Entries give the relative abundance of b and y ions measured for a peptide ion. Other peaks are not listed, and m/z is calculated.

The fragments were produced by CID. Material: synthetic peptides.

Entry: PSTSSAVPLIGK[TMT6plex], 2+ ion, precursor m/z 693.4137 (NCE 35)
376.276: 40 (y1)
428.297: 10 (y6²⁺)
433.297: 130 (y2)
460.204: 10 (b5)
531.241: 60 (b6)
546.381: 40 (y3)
601.371: 20 (y10²⁺)
630.309: 340 (b7)
644.887: 10 (y11²⁺)
659.465: 40 (y4)
756.518: 999 (y5)
840.446: 20 (b9)
855.586: 90 (y6)
926.624: 30 (y7)
953.530: 90 (b10)
1010.552: 10 (b11)
1013.656: 20 (y8)
1100.688: 10 (y9)

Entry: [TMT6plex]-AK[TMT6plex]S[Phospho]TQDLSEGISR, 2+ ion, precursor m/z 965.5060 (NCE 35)
432.257: 220 (y4)
561.299: 50 (y5)
585.302: 30 (b6²⁺)
636.777: 50 (y11²⁺)
641.844: 20 (b7²⁺)
648.331: 100 (y6)
658.465: 130 (b2)
685.360: 40 (b8²⁺)
749.881: 40 (b9²⁺)
761.415: 999 (y7)
778.392: 240 (b10²⁺)
815.406: 90 (y12²⁺)
825.464: 40 (b3)
834.934: 50 (b11²⁺)
876.442: 130 (y8)
878.450: 50 (b12²⁺)
926.511: 120 (b4)
1004.501: 60 (y9)
1054.570: 80 (b5)
1105.548: 170 (y10)
1169.597: 460 (b6)
1272.547: 60 (y11)
1282.681: 60 (b7)
1369.713: 10 (b8)
1498.755: 80 (b9)
1555.777: 10 (b10)
1668.861: 10 (b11)
1755.893: 30 (b12)

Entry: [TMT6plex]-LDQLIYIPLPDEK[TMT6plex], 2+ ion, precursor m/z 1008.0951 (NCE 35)
343.254: 20 (b1)
376.276: 60 (y1)
458.281: 200 (b2)
505.318: 260 (y2)
586.340: 120 (b3)
699.424: 250 (b4)
717.398: 320 (y4)
812.508: 370 (b5)
830.482: 30 (y5)
927.535: 999 (y6)
975.571: 500 (b6)
1040.619: 180 (y7)
1088.655: 659 (b7)
1185.708: 20 (b8)
1203.682: 250 (y8)
1298.792: 80 (b9)
1316.766: 100 (y9)
1429.850: 30 (y10)
1510.872: 60 (b11)
1557.909: 50 (y11)
1639.914: 10 (b12)
1672.936: 10 (y12)

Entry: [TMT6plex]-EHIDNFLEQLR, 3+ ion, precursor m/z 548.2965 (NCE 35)
175.119: 70 (y1)
248.639: 70 (b2²⁺)
288.203: 60 (y2)
305.182: 80 (b3²⁺)
329.698: 20 (y5²⁺)
359.213: 60 (b1)
362.695: 629 (b4²⁺)
403.232: 20 (y6²⁺)
416.262: 370 (y3)
419.716: 709 (b5²⁺)
460.253: 20 (y7²⁺)
493.251: 999 (b6²⁺)
496.272: 699 (b2)
517.767: 30 (y8²⁺)
545.304: 30 (y4)
574.309: 60 (y9²⁺)
609.356: 120 (b3)
614.314: 180 (b8²⁺)
642.838: 20 (y10²⁺)
658.388: 949 (y5)
678.343: 130 (b9²⁺)
724.383: 100 (b4)
734.885: 40 (b10²⁺)
805.457: 270 (y6)
838.426: 60 (b5)
919.500: 260 (y7)
985.494: 30 (b6)
1034.526: 180 (y8)

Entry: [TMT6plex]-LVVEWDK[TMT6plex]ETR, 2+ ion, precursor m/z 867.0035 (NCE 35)
276.167: 80 (y2)
343.254: 190 (b1)
442.323: 220 (b2)
532.290: 20 (y6²⁺)
541.391: 150 (b3)
596.812: 20 (y7²⁺)
646.346: 20 (y8²⁺)
664.903: 40 (b7²⁺)
670.434: 260 (b4)
695.880: 50 (y9²⁺)
729.424: 60 (b8²⁺)
762.467: 999 (y4)
779.948: 120 (b9²⁺)
856.513: 20 (b5)
877.494: 50 (y5)
971.540: 789 (b6)
1063.573: 230 (y6)
1192.616: 150 (y7)
1291.684: 190 (y8)
1328.798: 30 (b7)
1390.753: 190 (y9)
1457.840: 150 (b8)
1558.888: 50 (b9)